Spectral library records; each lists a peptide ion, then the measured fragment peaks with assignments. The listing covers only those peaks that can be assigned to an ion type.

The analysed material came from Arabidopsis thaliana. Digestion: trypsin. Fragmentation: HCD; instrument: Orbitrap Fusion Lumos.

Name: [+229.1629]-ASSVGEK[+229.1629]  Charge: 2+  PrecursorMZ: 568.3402
230.170	100	whole tag
273.213	14	a(1)+
301.208	19	b(1)+
376.277	25	y(1)+
388.240	13	b(2)+
475.273	16	b(3)+
559.338	12	precursor-H2O++
559.835	16	precursor-H2O++ 13C
562.341	29	y(3)+
574.341	17	b(4)+
631.369	11	b(5)+
661.409	8	y(4)+
748.441	13	y(5)+
760.408	12	b(6)+
835.476	23	y(6)+
Estimated confidence: 99%

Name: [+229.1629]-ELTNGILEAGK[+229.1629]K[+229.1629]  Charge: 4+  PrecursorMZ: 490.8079
215.139	5	int(LT)
230.170	19	whole tag
243.134	5	int(LE)
359.213	8	b(1)+
376.276	21	y(1)+
395.782	21	y(3)++
431.300	59	y(4)++
472.298	11	b(2)+
486.817	10	y(5)-H2O++
495.822	64	y(5)++
552.364	100	y(6)++
555.334	7	b(3)-H2O+
573.345	10	b(3)+
687.388	10	b(4)+
716.414	5	a(5)+
726.400	7	b(5)-H2O+
744.409	77	b(5)+
829.499	8	a(6)+
857.494	20	b(6)+
Estimated confidence: 99%